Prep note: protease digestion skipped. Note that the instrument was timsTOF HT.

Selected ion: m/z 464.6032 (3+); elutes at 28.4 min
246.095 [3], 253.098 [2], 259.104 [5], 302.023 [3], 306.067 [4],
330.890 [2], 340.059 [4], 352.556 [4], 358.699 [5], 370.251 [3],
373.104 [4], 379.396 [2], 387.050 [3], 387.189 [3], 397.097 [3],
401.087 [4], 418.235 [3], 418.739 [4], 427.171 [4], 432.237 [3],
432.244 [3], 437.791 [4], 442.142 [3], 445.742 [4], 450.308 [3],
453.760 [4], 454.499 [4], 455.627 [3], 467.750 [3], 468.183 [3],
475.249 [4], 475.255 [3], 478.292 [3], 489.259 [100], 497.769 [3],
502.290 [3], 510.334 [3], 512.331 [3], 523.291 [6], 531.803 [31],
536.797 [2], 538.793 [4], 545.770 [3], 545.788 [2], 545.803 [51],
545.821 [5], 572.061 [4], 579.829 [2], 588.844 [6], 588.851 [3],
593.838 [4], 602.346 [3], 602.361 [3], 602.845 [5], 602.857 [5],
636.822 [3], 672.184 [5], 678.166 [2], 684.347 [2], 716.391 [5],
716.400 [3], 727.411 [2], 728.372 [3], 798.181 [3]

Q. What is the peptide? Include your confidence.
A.
1) RHLATHFNLLIG (confidence 99%)

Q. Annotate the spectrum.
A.
| m/z | ion |
|---|---|
| 478.292 | b4 |
| 716.391 | b6 |
| 358.699 | b6++ |
| 432.237 | b7++ |
| 489.259 | b8++ |
| 545.803 | b9++ |
| 602.346 | b10++ |
| 536.797 | b9-H2O++ |
| 593.838 | b10-NH3++ |

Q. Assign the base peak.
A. The ion b8++ accounts for m/z 489.259: the first 8 residues (RHLATHFN), charge 2+.

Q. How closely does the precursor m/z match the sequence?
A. Compared with the calculated m/z (464.6017), the error amounts to +3.2 ppm.

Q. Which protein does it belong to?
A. Liprin-beta-1 (Ppfibp1, Q8C8U0), residues 823 to 834.